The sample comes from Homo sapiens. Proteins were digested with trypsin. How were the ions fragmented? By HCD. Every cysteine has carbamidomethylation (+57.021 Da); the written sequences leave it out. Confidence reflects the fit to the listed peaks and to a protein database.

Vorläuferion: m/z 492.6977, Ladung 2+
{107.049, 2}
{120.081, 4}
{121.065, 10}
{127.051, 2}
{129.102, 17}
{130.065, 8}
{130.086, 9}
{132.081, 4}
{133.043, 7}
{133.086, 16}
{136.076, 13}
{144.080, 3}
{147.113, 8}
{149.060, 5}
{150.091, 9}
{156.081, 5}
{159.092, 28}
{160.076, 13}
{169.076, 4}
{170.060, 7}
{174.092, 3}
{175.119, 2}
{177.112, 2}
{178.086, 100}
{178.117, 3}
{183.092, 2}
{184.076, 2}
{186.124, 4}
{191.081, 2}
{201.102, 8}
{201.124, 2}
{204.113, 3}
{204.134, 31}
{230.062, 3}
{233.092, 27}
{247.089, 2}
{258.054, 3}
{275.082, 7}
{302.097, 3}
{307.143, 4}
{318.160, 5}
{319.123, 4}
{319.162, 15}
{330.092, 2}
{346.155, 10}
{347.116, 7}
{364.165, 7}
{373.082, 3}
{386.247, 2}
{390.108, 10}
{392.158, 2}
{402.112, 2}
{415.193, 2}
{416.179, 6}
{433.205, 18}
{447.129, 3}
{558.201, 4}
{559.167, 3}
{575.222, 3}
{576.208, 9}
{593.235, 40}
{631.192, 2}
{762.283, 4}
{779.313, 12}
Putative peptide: [Acetyl]-YWCNDGK
P(correct): 0.99
Modified residues: acetylation on the N-terminus
Formula: C43H57N11O14S
Theoretical neutral mass: 983.3807 Da
Precursor error: +0.1 ppm
Matched intensity: 65%
Cleavages seen: 6 of 6
From protein: Lysozyme C (LYZ, P61626)
Protein positions: 81-87
Protein's organism: Homo sapiens
Measured neutral mass: 983.381 Da
Order not fixed by the main ion series: none
Peak assignments:
m/z 129.10: y1-H2O
m/z 130.09: y1-NH3
m/z 133.04: imm(C(cam))
m/z 136.08: imm(Y)
m/z 147.11: y1
m/z 159.09: imm(W)
m/z 178.09: a1
m/z 186.12: y2-H2O
m/z 204.13: y2
m/z 275.08: int(CN)
m/z 319.12: int(WC-CO)
m/z 319.16: y3
m/z 347.12: int(WC)
m/z 364.17: a2
m/z 390.11: int(CND)
m/z 392.16: b2
m/z 415.19: y4-H2O
m/z 416.18: y4-NH3
m/z 433.21: y4
m/z 447.13: int(CNDG)
m/z 575.22: y5-H2O
m/z 576.21: y5-NH3
m/z 593.24: y5
m/z 762.28: y6-NH3
m/z 779.31: y6